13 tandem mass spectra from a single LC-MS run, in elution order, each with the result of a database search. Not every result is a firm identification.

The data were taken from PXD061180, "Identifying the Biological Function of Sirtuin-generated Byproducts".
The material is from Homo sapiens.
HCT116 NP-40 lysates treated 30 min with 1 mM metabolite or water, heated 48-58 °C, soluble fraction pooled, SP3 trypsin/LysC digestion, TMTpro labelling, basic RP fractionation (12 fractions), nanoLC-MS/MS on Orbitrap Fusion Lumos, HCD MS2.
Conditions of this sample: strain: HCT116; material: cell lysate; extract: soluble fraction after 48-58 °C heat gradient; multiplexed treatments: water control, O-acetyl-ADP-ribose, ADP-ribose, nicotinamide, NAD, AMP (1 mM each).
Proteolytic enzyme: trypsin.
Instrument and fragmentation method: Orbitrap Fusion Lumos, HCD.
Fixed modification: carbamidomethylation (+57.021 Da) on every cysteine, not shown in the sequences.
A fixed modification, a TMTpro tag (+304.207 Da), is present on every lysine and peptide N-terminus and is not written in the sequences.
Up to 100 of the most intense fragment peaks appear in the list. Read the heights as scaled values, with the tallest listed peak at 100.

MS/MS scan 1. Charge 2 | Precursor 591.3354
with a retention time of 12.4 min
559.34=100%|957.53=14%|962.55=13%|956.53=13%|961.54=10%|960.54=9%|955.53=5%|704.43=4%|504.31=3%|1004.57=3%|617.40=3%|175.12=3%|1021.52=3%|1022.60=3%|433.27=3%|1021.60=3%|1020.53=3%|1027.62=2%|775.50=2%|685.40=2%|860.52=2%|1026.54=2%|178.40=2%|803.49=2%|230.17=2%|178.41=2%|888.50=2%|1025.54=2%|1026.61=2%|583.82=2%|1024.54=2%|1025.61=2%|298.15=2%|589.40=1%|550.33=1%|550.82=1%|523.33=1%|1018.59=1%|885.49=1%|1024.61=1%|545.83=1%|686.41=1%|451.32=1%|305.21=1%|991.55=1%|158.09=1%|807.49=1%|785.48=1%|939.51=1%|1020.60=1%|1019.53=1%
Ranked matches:
1) QAISVGM(ox)R (0.90)
Elemental formula: C43[13C]7H89N13[15N]2O15S; Error: +0.3 ppm; Observed mass: 1180.656 Da
Labelled peaks:
ion	m/z
y1-NH3	158.09
y1	175.12
cleaved tag	305.21
b1	433.27
b2	504.31
parent-CH4SO++	559.34
a3	589.40
b3	617.40
y7-CH4SO	685.40
b4-H2O	686.41
b4	704.43
a5	775.50
b5-H2O	785.48
b5	803.49
b6	860.52

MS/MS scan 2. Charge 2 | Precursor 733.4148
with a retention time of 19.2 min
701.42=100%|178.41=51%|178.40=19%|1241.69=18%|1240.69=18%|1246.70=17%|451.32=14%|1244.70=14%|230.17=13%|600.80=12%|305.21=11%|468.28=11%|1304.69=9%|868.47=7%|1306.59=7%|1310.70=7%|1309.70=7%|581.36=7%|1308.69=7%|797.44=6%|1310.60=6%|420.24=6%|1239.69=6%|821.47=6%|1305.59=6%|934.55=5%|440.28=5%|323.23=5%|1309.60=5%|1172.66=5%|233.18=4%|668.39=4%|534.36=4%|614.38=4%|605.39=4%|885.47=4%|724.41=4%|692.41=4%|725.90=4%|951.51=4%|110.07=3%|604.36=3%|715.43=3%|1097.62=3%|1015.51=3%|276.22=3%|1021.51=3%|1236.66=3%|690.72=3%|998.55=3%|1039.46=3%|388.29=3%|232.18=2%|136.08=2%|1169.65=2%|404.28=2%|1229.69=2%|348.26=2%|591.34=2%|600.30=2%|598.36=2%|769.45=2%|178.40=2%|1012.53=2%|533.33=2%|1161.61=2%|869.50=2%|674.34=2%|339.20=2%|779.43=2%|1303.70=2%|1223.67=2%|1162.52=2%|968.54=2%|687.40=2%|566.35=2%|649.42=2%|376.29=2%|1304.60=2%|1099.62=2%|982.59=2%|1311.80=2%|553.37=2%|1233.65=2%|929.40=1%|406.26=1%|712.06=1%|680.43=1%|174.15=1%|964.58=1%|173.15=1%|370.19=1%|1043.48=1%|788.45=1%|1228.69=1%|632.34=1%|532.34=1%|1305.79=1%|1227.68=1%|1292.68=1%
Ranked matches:
1) YLSEAM(ox)K (0.70)
Observed mass: 1464.815 Da
Labelled peaks:
ion	m/z
imm. Y	136.08
cleaved tag	305.21
a1	440.28
y1	451.32
b1	468.28
y2-CH4SO	534.36
a2	553.37
b2	581.36
y2	598.36
y3-CH4SO	605.39
b3	668.39
parent-CH4SO++	701.42
parent-H2O++	724.41
a4	769.45
b4-H2O	779.43
b4	797.44
y5-CH4SO	821.47
b5	868.47
y5	885.47
y6-CH4SO	934.55
b6-CH4SO	951.51
y6	998.55
b6	1015.51

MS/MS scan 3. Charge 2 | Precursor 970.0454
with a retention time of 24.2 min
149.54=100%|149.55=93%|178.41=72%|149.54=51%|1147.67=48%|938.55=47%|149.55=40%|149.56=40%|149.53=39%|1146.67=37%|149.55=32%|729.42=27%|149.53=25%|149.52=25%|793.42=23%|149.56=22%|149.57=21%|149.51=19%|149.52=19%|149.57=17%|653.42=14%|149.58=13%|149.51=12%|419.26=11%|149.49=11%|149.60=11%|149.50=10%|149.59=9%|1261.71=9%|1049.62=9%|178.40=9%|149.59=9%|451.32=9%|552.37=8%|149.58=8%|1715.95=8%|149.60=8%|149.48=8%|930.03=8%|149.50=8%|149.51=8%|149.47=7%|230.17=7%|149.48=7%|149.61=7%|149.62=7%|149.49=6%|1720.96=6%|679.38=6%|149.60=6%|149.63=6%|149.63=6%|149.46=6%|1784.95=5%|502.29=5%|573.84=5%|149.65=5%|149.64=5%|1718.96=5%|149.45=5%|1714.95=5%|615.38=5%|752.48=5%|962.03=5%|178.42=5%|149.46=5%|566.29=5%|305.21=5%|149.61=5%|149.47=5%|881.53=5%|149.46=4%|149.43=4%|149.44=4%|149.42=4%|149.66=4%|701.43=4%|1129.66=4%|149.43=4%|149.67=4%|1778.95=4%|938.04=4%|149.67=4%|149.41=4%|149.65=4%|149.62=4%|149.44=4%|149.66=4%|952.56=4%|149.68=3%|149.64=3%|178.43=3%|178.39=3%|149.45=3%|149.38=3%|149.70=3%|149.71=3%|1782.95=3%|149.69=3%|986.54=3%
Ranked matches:
1) NM(ox)LNPPAEVTTK (0.90)
Elemental formula: C72[13C]14H145N17[15N]4O26S; Error: +1.1 ppm; Observed mass: 1938.076 Da
Labelled peaks:
ion	m/z
cleaved tag	305.21
b1	419.26
y1	451.32
b2-CH4SO	502.29
y2	552.37
b2	566.29
y8++	573.84
b3-CH4SO	615.38
y3	653.42
b3	679.38
b4-CH4SO	729.42
y4	752.48
b4	793.42
y5	881.53
parent-CH4SO++	938.04
y6	952.56
y7	1049.62
y8	1146.67
y8 isotope	1147.67

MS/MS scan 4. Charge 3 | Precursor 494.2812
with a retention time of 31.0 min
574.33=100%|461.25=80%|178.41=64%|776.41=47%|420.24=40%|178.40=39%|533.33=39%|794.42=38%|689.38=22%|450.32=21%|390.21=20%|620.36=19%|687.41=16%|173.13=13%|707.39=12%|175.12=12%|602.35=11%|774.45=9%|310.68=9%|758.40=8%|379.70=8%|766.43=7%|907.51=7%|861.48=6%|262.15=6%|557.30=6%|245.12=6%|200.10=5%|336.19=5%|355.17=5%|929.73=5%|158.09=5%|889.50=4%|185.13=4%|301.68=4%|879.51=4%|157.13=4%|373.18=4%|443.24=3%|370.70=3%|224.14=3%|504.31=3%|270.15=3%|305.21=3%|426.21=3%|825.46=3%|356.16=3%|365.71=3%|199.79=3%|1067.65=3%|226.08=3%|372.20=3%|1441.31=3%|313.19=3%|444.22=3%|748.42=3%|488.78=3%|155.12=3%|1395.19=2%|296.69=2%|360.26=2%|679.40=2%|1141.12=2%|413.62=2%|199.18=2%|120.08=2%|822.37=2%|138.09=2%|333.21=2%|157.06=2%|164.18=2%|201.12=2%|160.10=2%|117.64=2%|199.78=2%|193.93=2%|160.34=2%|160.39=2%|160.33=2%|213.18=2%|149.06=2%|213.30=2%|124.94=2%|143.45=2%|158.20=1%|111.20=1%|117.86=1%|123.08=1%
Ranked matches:
1) DLSSSILAQSR (0.99)
Elemental formula: C56[13C]7H110N16[15N]2O22; Error: +0.0 ppm; Observed mass: 1479.822 Da
Labelled peaks:
ion	m/z
int(LA-CO)	157.13
y1-NH3	158.09
int(LS-CO)	173.13
y1	175.12
int(LA)	185.13
int(AQ)	200.10
int(LS)	201.12
y2-NH3	245.12
y2	262.15
cleaved tag	305.21
int(LAQ)	313.19
y3-H2O	372.20
y3-NH3	373.18
y3	390.21
b1	420.24
y4-H2O	443.24
y4-NH3	444.22
y4	461.25
b2	533.33
y5-NH3	557.30
y5	574.33
b3-H2O	602.35
b3	620.36
a4	679.40
y6	687.41
b4-H2O	689.38
b4	707.39
a5	766.43
y7	774.45
b5-H2O	776.41
b5	794.42
y8	861.48
a6	879.51
b6-H2O	889.50
b6	907.51

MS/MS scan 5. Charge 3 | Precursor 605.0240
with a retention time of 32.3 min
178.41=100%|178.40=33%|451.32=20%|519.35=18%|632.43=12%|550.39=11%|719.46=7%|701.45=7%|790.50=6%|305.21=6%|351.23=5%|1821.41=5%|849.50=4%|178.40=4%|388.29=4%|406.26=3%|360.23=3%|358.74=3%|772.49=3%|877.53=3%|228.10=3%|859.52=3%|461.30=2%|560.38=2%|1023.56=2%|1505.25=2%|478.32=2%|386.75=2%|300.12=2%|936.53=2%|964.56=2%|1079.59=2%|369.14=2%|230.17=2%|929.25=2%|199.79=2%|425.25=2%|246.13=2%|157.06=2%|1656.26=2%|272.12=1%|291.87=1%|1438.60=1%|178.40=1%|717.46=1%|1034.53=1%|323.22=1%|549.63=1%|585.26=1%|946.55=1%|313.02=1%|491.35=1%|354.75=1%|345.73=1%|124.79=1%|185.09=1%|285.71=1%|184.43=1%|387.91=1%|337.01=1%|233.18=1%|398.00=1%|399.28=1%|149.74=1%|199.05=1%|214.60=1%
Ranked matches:
1) TLISASSDT(-h2o)TVK (0.40)
2) TLISASSDTT(-h2o)VK (0.40)
Observed mass: 1812.050 Da
Labelled peaks, taking the likeliest candidate:
ion	m/z
int(DT(-h2o)T)	300.12
cleaved tag	305.21
y4-H2O++	358.74
b1	406.26
y5++	425.25
y1	451.32
a2	491.35
b2	519.35
y2	550.39
b3	632.43
b4-H2O	701.45
b4	719.46
b5-H2O	772.49
b5	790.50
y5	849.50
b6-H2O	859.52
b6	877.53
y6	936.53
b7-H2O	946.55
b7	964.56
y7	1023.56
b8	1079.59

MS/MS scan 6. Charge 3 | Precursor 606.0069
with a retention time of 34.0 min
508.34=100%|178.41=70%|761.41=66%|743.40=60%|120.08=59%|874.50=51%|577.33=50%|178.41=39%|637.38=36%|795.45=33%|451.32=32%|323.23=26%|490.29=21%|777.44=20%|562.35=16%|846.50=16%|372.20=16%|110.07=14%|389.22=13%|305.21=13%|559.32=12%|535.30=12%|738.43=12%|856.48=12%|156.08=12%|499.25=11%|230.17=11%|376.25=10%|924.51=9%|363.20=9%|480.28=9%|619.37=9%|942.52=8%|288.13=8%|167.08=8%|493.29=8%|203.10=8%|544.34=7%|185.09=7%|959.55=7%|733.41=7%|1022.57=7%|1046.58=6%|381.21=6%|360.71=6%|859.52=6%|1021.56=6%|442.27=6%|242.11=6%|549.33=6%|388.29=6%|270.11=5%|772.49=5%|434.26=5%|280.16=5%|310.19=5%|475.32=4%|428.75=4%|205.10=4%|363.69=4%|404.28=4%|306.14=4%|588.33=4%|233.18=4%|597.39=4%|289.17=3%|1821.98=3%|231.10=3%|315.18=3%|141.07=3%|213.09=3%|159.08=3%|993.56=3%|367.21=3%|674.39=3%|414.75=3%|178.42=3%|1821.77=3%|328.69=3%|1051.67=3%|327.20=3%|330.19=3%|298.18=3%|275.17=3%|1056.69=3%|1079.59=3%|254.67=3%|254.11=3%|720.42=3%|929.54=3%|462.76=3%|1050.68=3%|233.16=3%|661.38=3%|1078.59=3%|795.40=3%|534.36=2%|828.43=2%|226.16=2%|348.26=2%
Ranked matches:
1) ANSPSLFGTEGK (0.99)
Elemental formula: C68[13C]14H132N16[15N]4O25; Error: -1.9 ppm; Observed mass: 1814.999 Da
Labelled peaks:
ion	m/z
imm. F	120.08
int(GT-H2O)	141.07
int(GT)	159.08
int(SP-H2O)	167.08
int(SP)	185.09
int(TE-CO)	203.10
int(FG)	205.10
int(TE-H2O)	213.09
y1++	226.16
int(TE)	231.10
y2++	254.67
int(PSL-H2O)	280.16
int(FGT-H2O)	288.13
int(PSL)	298.18
cleaved tag	305.21
int(FGT)	306.14
y3-H2O++	310.19
a1	348.26
y4-H2O++	360.71
b1	376.25
y5-H2O++	389.22
y1	451.32
y6-H2O++	462.76
b2	490.29
y2	508.34
a3	549.33
b3-H2O	559.32
b3	577.33
y3-H2O	619.37
y3	637.38
y4-H2O	720.42
a5	733.41
y4	738.43
b5-H2O	743.40
b5	761.41
y5-H2O	777.44
y5	795.45
a6	846.50
b6-H2O	856.48
b6	874.50
y6-H2O	924.51
y6	942.52
a7	993.56
b7	1021.56
b7 isotope	1022.57
b8	1078.59
b8 isotope	1079.59

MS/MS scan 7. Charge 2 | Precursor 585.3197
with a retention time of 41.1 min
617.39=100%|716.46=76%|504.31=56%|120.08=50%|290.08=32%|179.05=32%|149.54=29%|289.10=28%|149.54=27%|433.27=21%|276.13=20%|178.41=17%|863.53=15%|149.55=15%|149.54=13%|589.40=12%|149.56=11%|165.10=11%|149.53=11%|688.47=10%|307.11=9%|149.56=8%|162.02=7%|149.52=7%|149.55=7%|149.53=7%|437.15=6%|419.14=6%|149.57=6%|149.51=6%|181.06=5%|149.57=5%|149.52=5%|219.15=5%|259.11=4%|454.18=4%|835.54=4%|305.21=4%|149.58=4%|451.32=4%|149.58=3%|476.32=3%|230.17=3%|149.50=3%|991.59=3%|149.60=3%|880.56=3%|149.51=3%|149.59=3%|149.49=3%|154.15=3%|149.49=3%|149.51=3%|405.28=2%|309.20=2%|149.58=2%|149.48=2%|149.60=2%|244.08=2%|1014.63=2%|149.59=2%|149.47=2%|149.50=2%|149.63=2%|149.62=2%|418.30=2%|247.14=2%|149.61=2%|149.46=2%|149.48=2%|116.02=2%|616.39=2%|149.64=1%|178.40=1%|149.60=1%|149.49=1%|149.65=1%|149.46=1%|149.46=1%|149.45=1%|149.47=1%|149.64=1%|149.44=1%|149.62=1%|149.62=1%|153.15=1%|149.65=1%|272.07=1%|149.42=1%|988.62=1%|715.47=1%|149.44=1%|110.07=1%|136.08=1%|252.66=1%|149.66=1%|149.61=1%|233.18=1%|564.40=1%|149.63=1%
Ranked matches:
1) QALVFQC (0.98)
Elemental formula: C46[13C]7H85N11[15N]2O14S; Error: +1.1 ppm; Observed mass: 1168.625 Da
Labelled peaks:
ion	m/z
imm. F	120.08
y1	179.05
int(VF-CO)	219.15
int(VF)	247.14
int(FQ)	276.13
y2-H2O	289.10
y2-NH3	290.08
cleaved tag	305.21
y2	307.11
a1	405.28
b1	433.27
y3-NH3	437.15
y3	454.18
a2	476.32
b2	504.31
a3	589.40
b3	617.39
a4	688.47
b4	716.46
a5	835.54
b5	863.53
b6	991.59

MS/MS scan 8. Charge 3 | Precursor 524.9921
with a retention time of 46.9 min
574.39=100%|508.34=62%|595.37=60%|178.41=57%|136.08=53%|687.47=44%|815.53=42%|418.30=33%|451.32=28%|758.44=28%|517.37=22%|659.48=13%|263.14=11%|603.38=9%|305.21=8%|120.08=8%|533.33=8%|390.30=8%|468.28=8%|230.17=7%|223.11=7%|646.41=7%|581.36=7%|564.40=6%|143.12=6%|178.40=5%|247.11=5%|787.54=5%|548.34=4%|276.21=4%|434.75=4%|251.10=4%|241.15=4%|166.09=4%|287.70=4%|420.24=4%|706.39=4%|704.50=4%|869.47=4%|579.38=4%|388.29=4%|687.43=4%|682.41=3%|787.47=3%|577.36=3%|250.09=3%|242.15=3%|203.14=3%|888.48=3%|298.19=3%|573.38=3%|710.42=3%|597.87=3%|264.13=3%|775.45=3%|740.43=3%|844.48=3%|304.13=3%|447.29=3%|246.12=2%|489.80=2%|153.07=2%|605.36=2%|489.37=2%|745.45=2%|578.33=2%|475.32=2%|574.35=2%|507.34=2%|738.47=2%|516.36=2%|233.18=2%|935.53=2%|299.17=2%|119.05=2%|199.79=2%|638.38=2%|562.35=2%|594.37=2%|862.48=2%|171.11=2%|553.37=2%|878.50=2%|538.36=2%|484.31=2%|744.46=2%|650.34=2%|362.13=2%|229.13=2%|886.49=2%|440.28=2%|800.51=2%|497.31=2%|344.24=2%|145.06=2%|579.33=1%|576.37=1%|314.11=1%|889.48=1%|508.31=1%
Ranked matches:
1) LVGLQYSGK (0.99)
Elemental formula: C60[13C]14H123N13[15N]4O19; Error: +0.8 ppm; Observed mass: 1571.954 Da
Labelled peaks:
ion	m/z
imm. Y	136.08
int(GL-CO)	143.12
int(SG)	145.06
int(GL)	171.11
int(YS-CO)	223.11
int(LQ)	242.15
int(YS)	251.10
y3++	298.19
int(GLQ)	299.17
cleaved tag	305.21
a1	390.30
b1	418.30
y5-H2O++	434.75
y1	451.32
a2	489.37
y2	508.34
b2	517.37
b3	574.39
y3-H2O	577.36
y3	595.37
a4	659.48
b4	687.47
y4-H2O	740.43
y4	758.44
a5	787.54
b5	815.53
y5-NH3	869.47
y5	886.49

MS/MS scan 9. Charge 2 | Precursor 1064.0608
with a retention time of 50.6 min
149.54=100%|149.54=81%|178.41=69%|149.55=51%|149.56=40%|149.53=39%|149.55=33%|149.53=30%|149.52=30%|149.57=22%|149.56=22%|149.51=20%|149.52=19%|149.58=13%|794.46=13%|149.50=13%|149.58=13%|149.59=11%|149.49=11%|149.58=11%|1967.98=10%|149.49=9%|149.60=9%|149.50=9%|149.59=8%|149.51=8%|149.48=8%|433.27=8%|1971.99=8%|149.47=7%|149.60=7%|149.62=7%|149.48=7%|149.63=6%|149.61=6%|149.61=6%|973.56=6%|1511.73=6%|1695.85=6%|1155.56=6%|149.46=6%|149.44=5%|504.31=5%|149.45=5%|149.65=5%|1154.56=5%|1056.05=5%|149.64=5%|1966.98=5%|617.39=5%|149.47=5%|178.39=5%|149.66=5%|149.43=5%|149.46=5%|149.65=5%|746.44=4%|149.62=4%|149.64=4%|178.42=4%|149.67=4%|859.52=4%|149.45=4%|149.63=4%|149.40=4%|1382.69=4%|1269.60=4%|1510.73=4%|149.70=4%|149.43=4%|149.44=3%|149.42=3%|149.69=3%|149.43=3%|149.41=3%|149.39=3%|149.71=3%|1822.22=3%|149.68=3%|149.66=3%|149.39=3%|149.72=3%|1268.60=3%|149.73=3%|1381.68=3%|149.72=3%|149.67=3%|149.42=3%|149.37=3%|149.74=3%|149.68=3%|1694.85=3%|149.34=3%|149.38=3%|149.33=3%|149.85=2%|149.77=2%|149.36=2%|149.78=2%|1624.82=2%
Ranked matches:
1) QAIELNPSNAIYYGNR (0.55)
Observed mass: 2126.107 Da
Labelled peaks:
ion	m/z
b1	433.27
b2	504.31
b3	617.39
b4	746.44
b5	859.52
b6	973.56
y10	1154.56
y10 isotope	1155.56
y11	1268.60
y11 isotope	1269.60
y12	1381.68
y12 isotope	1382.69
y13	1510.73
y13 isotope	1511.73
y15	1694.85

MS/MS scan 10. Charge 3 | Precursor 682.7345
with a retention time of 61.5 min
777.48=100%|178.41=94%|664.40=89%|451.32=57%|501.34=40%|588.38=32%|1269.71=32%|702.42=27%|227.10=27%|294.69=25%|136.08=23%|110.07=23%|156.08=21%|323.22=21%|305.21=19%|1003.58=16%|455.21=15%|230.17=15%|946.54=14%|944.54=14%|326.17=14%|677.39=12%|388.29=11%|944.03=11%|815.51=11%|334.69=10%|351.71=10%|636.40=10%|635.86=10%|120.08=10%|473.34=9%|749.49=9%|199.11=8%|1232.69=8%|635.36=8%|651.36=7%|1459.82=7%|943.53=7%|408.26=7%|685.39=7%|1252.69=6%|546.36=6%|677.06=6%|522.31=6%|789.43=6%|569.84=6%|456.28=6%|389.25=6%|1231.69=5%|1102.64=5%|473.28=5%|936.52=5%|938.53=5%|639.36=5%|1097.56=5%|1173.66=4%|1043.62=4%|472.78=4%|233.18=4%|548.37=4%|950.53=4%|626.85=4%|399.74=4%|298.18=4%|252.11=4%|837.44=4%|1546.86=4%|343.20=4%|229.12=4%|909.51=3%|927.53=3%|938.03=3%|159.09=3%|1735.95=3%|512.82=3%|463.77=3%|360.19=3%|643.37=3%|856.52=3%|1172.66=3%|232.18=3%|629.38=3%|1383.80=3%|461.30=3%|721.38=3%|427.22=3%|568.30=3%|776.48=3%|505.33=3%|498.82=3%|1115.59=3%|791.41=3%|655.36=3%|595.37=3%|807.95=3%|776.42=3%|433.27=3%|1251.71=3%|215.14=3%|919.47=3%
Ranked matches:
1) PVYIPEVELNHK (0.99)
Elemental formula: C83[13C]14H154N18[15N]4O25; Error: +0.5 ppm; Observed mass: 2045.182 Da
Labelled peaks:
ion	m/z
imm. H	110.07
imm. Y	136.08
int(PE-CO)	199.11
int(PE)	227.10
int(EV)	229.12
int(NH)	252.11
y2++	294.69
cleaved tag	305.21
int(PEV)	326.17
y3-NH3++	343.20
y3++	351.71
y4-NH3++	399.74
y4++	408.26
y1	451.32
int(PEVE)	455.21
y5-H2O++	463.77
y5++	472.78
int(VYIP)	473.28
a2	473.34
b2	501.34
y6++	522.31
int(PEVEL)	568.30
y2	588.38
y8-NH3++	626.85
y8++	635.36
y8++ isotope	635.86
a3	636.40
b3	664.40
parent-NH3+++	677.06
parent-NH3+++ isotope	677.39
y3-NH3	685.39
y3	702.42
a4	749.49
b4	777.48
y4	815.51
b5-H2O	856.52
y5-NH3	927.53
y5	944.54
b6	1003.58
y6	1043.62
b7	1102.64
y7	1172.66
y7 isotope	1173.66
b8	1231.69
b8 isotope	1232.69
y8-H2O	1251.71
y8-NH3	1252.69
y8	1269.71

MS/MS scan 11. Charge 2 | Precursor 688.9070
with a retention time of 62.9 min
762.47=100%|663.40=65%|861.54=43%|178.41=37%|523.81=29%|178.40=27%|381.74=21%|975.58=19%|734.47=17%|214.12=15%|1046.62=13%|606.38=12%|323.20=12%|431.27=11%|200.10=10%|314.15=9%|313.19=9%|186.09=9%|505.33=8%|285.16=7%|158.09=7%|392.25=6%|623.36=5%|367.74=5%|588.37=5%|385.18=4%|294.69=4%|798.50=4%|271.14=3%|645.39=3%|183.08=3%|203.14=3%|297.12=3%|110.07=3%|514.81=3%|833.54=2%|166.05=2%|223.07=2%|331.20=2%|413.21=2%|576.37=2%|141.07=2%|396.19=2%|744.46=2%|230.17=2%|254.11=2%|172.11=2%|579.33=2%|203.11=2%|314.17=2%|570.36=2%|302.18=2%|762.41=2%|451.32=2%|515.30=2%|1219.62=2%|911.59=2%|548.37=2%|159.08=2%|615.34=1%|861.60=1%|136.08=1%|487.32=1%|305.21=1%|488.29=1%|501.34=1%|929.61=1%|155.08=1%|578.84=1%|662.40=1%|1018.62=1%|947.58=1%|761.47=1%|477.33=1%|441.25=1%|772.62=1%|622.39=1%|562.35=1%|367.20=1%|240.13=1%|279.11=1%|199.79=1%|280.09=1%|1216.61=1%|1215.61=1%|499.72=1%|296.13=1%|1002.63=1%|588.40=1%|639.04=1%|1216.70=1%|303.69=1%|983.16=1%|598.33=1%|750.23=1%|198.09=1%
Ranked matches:
1) SLTGVVNAQAL (0.99)
Elemental formula: C54[13C]7H106N14[15N]2O19; Error: -0.1 ppm; Observed mass: 1375.799 Da
Labelled peaks:
ion	m/z
int(TG-H2O)	141.07
int(NA-CO)	158.09
int(TG)	159.08
int(AQ-CO)	172.11
int(NA)	186.09
int(AQ)	200.10
y2	203.14
int(VN)	214.12
int(AQA)	271.14
int(VNA)	285.16
cleaved tag	305.21
y3-H2O	313.19
int(NAQ)	314.15
y3-NH3	314.17
y3	331.20
int(NAQA)	385.18
b1	392.25
int(VNAQ)	413.21
a2	477.33
b2-H2O	487.32
b2	505.33
b3-H2O	588.37
b3	606.38
y6	615.34
b4-H2O	645.39
b4	663.40
a5	734.47
b5-H2O	744.46
b5	762.47
a6	833.54
b6	861.54
a7	947.58
b7	975.58
a8	1018.62
b8	1046.62

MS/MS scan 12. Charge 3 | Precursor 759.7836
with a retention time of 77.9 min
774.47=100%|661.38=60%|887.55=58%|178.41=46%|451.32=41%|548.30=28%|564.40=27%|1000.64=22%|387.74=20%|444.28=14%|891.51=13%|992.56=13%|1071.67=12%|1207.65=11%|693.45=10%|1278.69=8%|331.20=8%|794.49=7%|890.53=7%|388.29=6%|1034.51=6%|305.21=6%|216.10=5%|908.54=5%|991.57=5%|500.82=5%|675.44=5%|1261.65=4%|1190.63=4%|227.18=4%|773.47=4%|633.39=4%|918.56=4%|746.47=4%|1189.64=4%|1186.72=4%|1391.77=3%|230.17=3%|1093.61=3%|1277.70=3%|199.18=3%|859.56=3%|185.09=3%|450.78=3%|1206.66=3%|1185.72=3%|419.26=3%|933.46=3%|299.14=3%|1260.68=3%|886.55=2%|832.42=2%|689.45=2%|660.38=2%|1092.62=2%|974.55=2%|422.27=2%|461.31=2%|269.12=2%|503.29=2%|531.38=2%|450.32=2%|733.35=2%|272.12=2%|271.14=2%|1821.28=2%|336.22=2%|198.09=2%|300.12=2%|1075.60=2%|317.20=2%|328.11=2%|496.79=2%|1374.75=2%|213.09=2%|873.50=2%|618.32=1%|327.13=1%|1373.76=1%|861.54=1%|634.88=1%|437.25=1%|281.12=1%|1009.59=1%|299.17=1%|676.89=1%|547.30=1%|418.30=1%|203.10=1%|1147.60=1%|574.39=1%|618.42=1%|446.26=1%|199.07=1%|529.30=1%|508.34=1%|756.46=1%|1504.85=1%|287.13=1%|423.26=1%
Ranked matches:
1) NEIIILANT(-h2o)TNTELK (0.75)
2) NEIIILANTT(-h2o)NTELK (0.15)
Observed mass: 2276.329 Da
Labelled peaks, taking the likeliest candidate:
ion	m/z
int(T(-h2o)T)	185.09
int(NT(-h2o))	198.09
int(II-CO)	199.18
int(TN)	216.10
int(II)	227.18
int(ANT(-h2o))	269.12
int(NT(-h2o)T-H2O)	281.12
int(NT(-h2o)T)	299.14
int(LAN)	299.17
cleaved tag	305.21
b1	419.26
y5-NH3++	446.26
y1	451.32
y6-NH3++	496.79
b2	548.30
y2	564.40
a3	633.39
b3	661.38
y3-H2O	675.44
y3	693.45
a4	746.47
b4-H2O	756.46
b4	774.47
y4	794.49
a5	859.56
b5	887.55
y5-H2O	890.53
y5-NH3	891.51
y5	908.54
y6-H2O	991.57
y6-NH3	992.56
b6	1000.64
y6	1009.59
b7	1071.67
y7-NH3	1075.60
y7	1092.62
b8	1185.72
b8 isotope	1186.72
y8-NH3	1189.64
y8	1206.66
y9-NH3	1260.68
y9	1277.70
y10-NH3	1373.76

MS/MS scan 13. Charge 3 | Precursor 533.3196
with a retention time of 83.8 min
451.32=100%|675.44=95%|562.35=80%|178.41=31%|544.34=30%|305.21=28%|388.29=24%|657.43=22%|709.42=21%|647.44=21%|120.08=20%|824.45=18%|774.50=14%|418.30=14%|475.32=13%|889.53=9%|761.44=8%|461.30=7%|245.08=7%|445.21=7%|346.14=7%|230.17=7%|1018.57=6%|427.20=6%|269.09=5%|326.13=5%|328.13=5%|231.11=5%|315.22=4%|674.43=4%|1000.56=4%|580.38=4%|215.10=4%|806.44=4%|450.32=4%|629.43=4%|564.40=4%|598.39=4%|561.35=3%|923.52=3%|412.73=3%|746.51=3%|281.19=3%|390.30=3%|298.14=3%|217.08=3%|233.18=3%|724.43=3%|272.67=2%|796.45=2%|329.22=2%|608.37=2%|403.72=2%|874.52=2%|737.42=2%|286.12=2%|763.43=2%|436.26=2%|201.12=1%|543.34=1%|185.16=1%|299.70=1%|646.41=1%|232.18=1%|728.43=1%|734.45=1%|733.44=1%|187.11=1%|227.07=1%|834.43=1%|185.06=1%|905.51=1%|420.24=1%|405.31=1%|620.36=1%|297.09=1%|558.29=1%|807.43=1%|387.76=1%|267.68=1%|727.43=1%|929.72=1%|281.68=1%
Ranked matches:
1) LGSLVDE(-h2o)FK (0.50)
2) LGSLVD(-h2o)EFK (0.40)
Observed mass: 1596.937 Da
Labelled peaks, taking the likeliest candidate:
ion	m/z
imm. F	120.08
int(VD-CO)	187.11
int(SL)	201.12
int(VD)	215.10
int(DE(-h2o))	227.07
y2++	299.70
cleaved tag	305.21
int(VDE(-h2o))	326.13
a1	390.30
y4-H2O++	403.72
y4++	412.73
b1	418.30
y1	451.32
b2	475.32
b3-H2O	544.34
b3	562.35
y2-H2O	580.38
y2	598.39
a4	647.44
b4-H2O	657.43
b4	675.44
y3	709.42
a5	746.51
b5	774.50
y4-H2O	806.44
y4	824.45
b6	889.53
y5-H2O	905.51
y5	923.52
b7	1000.56